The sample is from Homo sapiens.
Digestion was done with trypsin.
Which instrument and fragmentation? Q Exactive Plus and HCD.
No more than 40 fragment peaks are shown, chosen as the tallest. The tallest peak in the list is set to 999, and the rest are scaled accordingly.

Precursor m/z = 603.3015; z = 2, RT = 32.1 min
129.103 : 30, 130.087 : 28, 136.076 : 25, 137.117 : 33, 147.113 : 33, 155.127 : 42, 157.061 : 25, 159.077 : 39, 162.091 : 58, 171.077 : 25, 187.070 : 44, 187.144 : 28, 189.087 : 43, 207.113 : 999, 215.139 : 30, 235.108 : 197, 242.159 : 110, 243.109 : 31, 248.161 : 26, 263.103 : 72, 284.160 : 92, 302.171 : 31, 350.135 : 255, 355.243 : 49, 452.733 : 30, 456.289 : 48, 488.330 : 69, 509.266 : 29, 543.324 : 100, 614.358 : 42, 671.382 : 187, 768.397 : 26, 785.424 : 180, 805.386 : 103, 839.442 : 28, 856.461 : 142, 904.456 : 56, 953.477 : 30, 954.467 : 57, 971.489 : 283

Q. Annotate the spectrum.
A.
mz,ion
137.117,y1-H2O
155.127,y1
159.077,int. AS
171.077,int. ST-H2O
187.070,int. DA
187.144,int. TL-CO
189.087,int. ST
207.113,a2
215.139,int. TL
235.108,b2
242.159,y2
243.109,int. ANG
263.103,int. FD
284.160,int. STL-H2O
302.171,int. STL
350.135,b3
355.243,y3
456.289,y4
543.324,y5
614.358,y6
671.382,y7
768.397,y8-NH3
785.424,y8
839.442,y9-NH3
856.461,y9
953.477,y10-H2O
954.467,y10-NH3
971.489,y10

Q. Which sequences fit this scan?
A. SFDANGASTLSK(+8)
How sure: 99%
Competing matches: none close